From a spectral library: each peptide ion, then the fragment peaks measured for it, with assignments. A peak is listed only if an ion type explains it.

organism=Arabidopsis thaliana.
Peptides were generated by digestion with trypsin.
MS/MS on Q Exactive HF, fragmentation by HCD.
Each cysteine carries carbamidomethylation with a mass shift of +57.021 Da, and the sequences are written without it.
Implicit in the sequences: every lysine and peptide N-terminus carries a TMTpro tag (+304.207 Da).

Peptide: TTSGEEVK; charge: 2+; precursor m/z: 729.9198
305.213,413 = cleaved tag;406.260,513 = b1;451.320,999 = y1;507.312,266 = b2;550.387,358 = y2;
594.339,222 = b3;679.430,198 = y3;780.407,433 = b5;865.500,234 = y5;909.457,664 = b6;
1008.527,406 = b7;1053.585,221 = y7
Assignment confidence: 99%